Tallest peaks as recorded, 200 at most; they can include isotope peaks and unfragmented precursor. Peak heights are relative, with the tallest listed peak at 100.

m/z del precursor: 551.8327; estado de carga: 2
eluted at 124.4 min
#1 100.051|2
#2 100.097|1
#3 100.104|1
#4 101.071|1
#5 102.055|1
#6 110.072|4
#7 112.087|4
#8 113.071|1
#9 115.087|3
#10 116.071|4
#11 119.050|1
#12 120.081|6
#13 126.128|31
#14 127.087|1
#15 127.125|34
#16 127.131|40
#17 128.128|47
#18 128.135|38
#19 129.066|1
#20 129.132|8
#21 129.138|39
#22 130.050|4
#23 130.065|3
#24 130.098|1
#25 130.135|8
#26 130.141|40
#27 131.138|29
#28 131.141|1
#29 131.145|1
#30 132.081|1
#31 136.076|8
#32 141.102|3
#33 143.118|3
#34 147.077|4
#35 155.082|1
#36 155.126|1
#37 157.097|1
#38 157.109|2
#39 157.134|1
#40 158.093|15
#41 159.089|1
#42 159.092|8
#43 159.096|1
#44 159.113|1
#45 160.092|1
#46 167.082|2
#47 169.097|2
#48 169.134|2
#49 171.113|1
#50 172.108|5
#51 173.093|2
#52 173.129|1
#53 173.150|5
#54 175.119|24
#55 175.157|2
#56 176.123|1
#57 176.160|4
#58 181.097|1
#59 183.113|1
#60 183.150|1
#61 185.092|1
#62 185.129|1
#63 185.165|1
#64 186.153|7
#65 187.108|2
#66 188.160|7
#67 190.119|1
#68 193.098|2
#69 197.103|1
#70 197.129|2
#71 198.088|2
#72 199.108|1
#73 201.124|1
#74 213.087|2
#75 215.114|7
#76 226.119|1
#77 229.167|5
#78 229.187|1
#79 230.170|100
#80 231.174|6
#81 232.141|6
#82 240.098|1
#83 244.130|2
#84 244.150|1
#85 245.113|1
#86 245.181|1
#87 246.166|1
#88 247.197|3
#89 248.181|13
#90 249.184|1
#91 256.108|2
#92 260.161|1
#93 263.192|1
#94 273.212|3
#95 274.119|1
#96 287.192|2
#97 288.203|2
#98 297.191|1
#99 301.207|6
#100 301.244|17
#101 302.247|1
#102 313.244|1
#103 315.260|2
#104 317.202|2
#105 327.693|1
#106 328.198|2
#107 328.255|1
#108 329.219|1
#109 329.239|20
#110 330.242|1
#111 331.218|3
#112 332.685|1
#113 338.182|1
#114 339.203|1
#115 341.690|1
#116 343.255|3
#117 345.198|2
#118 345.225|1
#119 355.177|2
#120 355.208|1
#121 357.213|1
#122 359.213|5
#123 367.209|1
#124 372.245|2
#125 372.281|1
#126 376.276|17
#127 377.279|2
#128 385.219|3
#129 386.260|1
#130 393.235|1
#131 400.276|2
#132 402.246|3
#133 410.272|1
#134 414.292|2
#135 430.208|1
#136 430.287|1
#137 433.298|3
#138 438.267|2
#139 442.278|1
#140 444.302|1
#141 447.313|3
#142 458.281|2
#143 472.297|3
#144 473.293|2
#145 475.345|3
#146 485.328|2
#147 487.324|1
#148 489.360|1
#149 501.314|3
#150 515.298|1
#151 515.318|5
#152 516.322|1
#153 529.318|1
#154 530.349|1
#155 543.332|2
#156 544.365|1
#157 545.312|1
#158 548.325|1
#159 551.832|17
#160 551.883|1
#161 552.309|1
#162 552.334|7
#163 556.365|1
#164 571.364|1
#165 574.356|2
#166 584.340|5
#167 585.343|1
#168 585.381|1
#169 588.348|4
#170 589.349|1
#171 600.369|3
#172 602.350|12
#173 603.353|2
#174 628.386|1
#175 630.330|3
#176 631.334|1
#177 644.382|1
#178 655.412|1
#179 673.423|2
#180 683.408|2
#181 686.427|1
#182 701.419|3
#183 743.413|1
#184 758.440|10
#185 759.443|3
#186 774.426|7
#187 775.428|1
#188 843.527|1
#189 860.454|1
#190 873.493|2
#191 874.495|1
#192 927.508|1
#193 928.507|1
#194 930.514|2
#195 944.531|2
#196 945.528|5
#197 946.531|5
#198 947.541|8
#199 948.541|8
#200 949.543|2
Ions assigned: y1 +R (175.12); y2 +G (232.14); y3 +I (345.23); y4 +G (402.25); y5 +V (501.31); y6 +S (588.35); y7 +W (774.43); b1 +(tmt)-V (329.24); b2 +W (515.32); b3 +S (602.35); b4 +V (701.42); b5 +G (758.44); y1-H2O (157.11); y1-NH3 (158.09); y2-NH3 (215.11); y3-NH3 (328.20); y4-NH3 (385.22); b3-H2O (584.34); b4-H2O (683.41); a1 (301.24); a2 (487.32); a3 (574.36); a4 (673.42); precursor++ (551.83); SVG-H2O internal (226.12); SVG internal (244.13); SVGI internal (357.21); WSVG internal (430.21); immonium R-NH3 (112.09); immonium W (159.09); whole tag (230.17); tag reporter (126.13); tag reporter (127.13); tag reporter (127.13); tag reporter (128.13); tag reporter (128.14); tag reporter (129.13); tag reporter (129.14); tag reporter (130.14); tag reporter (130.14); tag reporter (131.14); tag reporter (131.14); tag reporter (131.15); y1-NH3 M+1 (159.10); y1 M+1 (176.12); whole tag M+1 (231.17); a1 M+1 (302.25); b1 M+1 (330.24); b2 M+1 (516.32); precursor++ M+1 (552.33); b3-H2O M+1 (585.34); y6 M+1 (589.35); b3 M+1 (603.35); b5 M+1 (759.44); y7 M+1 (775.43)
Suggested sequence: (tmt)-VWSVGIGR [near certain]
Precursor error: +1.0 ppm
Share of listed intensity explained: 68%
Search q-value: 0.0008
Neutral mass: 1101.651 Da

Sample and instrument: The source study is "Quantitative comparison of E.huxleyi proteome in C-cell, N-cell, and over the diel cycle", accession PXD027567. Derived from Emiliania huxleyi. Digested with trypsin. The measurements used Q Exactive HF as the mass spectrometer and HCD for fragmentation.